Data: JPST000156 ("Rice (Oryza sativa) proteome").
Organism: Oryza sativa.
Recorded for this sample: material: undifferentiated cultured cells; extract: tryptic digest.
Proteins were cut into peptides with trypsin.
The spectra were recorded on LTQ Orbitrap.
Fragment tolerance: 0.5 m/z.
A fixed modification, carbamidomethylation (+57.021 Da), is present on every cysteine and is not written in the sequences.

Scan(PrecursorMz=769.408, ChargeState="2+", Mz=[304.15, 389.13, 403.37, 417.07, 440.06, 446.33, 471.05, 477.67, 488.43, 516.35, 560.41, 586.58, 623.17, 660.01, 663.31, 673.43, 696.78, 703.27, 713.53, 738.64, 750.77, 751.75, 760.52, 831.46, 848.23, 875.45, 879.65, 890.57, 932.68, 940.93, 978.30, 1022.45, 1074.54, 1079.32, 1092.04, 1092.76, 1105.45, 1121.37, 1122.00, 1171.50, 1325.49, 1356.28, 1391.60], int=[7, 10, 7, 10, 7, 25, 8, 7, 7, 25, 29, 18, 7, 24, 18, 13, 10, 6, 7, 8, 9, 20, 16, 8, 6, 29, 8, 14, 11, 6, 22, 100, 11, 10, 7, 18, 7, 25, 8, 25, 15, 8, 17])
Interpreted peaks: {"446.33": "y(4)", "560.41": "y(5)", "673.43": "y(6)", "875.45": "y(8)", "1022.45": "y(9)", "1121.37": "y(10)", "1325.49": "y(12)", "417.07": "b(4)", "516.35": "b(5)", "663.31": "b(6)", "978.30": "b(9)", "1092.76": "b(10)", "1391.60": "b(13)", "1074.54": "b(10)-H2O", "1171.50": "b(11)-H2O", "389.13": "a(4)", "488.43": "a(5)"}
First choice: VLGFVFDSLNPAMK (prob. 99%)
Modified residues: none
Formula: C72H112N16O19S
Matched intensity: 61%
Bonds covered: 8 of 13
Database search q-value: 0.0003